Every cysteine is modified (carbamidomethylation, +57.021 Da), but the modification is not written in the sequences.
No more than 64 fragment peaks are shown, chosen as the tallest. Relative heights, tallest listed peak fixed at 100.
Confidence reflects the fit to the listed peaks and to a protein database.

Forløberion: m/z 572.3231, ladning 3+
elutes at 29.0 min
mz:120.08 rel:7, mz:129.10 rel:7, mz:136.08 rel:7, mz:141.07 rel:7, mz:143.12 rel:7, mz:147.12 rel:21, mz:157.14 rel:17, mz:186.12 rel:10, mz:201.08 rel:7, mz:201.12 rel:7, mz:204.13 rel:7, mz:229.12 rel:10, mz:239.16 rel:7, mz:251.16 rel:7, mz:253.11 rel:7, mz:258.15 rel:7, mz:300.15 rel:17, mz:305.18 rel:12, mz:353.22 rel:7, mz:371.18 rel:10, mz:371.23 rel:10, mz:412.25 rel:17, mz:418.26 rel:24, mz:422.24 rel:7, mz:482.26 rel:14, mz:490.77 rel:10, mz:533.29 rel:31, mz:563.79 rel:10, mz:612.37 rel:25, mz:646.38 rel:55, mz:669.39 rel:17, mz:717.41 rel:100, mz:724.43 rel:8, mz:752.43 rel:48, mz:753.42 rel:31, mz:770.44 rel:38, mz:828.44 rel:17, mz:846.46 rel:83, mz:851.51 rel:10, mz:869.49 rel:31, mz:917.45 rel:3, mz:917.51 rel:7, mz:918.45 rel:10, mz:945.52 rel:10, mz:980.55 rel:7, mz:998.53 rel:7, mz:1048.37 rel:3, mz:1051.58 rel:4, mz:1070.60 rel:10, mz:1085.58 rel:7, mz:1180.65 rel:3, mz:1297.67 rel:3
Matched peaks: y1-H2O = 129.10, y2-H2O = 186.12, y4-NH3++ = 201.12, y2 = 204.13, internal VE = 229.12, y5-H2O++ = 258.15, y3 = 305.18, b3-H2O = 353.22, b3 = 371.23, y4 = 418.26, b4-NH3 = 482.26, b9-H2O++ = 490.77, y5 = 533.29, b5 = 612.37, y6 = 646.38, b6 = 669.39, y7 = 717.41, b7-H2O = 752.43, b7-NH3 = 753.42, b7 = 770.44, y8-H2O = 828.44, y8 = 846.46, b8-H2O = 851.51, b8 = 869.49, y9 = 945.52, b9-H2O = 980.55, b9 = 998.53, b10-H2O = 1051.58, y11-H2O = 1085.58
Proposed peptide: KLEQIGTVEALDLTGK, 99%
Mods: none | Molecular formula: C75H131N19O26 | Matched intensity: 76% | Backbone bonds with an ion: 11 of 15 | From protein: Uncharacterized protein LOC101501711 (LOC101501711, A0A1S2YEY5) | Protein positions: 259-274 | Stretches of unproven order: K1-E3, Q4-I5, G15-K16

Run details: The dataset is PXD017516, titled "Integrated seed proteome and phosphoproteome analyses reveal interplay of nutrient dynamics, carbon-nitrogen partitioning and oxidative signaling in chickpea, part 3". The sample was sourced from Cicer arietinum. Phenol extraction with methanolic ammonium acetate precipitation, TFE-based in-solution trypsin digestion, TiO2 phosphopeptide enrichment; LC-MS/MS on TripleTOF 6600. The protease used was trypsin. The peptides were measured on TripleTOF 6600.